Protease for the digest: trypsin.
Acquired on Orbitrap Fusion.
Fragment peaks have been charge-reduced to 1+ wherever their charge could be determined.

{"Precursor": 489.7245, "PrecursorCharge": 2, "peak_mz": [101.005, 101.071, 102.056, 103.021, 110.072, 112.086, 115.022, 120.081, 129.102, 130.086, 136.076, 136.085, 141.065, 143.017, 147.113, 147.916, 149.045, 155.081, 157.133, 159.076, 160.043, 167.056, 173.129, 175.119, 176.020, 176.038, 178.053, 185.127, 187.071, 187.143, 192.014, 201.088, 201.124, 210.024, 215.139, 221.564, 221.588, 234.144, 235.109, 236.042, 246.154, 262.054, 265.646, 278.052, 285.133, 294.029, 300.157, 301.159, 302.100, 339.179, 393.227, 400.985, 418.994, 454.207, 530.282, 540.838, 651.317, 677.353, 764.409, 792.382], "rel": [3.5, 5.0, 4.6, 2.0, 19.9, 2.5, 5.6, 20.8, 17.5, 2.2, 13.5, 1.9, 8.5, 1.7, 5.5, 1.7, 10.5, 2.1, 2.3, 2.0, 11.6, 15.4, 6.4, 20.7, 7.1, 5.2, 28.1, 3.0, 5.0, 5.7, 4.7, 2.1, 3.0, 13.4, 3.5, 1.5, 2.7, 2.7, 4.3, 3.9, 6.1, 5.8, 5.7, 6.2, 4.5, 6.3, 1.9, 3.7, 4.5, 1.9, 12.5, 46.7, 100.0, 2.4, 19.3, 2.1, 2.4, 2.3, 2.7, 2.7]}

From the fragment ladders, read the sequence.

At charge 2+, a precursor m/z of 489.7245 gives a neutral mass of 977.434 Da.

We read the y series from the C-terminus, starting from water plus a proton (19.018):
y1 175.119: +156.101 = R
y2 246.154: +71.035 = A
y3 393.227: +147.073 = F
y4 530.282: +137.055 = H
y5 677.353: +147.071 = F
y6 792.382: +115.029 = D
Delta (MH+ - last y): 186.06 = a gap, perhaps W, or A + D, or E + G

b series read N-terminus first; origin at a proton (1.007):
b? 187.071: +186.064 = a gap, perhaps W, or A + D, or E + G
b? 302.100: +115.029 = D

Result: <186.064>DFHFAR, incomplete where a mass is shown.

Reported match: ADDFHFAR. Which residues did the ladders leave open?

186.064: AD, 186.064 by calculation
Calculated mass 977.436 Da; observed 977.434 Da.

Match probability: 99%
Matched peaks:
  110.07 immonium H
  112.09 immonium R-NH3
  120.08 immonium F
  159.08 a2
  175.12 y1
  187.07 b2
  246.15 y2
  265.65 y4^2
  302.10 b3
  339.18 y5^2
  393.23 y3
  454.21 y7^2
  530.28 y4
  677.35 y5
  792.38 y6